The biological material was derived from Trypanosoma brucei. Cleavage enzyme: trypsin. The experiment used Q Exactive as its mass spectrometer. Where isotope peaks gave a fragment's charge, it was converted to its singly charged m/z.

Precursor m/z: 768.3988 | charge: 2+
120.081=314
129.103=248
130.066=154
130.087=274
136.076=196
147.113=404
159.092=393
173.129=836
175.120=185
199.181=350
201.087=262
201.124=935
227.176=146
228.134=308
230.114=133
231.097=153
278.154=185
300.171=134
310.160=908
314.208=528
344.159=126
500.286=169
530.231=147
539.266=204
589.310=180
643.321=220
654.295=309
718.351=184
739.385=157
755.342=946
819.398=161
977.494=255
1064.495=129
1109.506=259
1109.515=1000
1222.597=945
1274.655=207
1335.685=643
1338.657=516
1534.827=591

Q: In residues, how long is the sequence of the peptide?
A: Its length is 11 residues.

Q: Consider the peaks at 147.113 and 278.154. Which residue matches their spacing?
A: The two peaks differ by 131.041; this matches methionine (M), residue mass 131.040.

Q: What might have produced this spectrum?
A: SLLLK(+226.08)TDNFMK [strong]

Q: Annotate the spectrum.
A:
1109.52: y7
755.34: y6
1222.60: y8
201.12: b2
173.13: a2
1335.69: y9
314.21: b3
147.11: y1
199.18: internal LL-CO
120.08: immonium F
654.30: y5
130.09: y1-NH3
129.10: y1-H2O
539.27: y4
278.15: y2
227.18: internal LL

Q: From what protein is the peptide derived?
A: AMP deaminase (Tb09.211.1320, Q38E23), residues 910 to 920.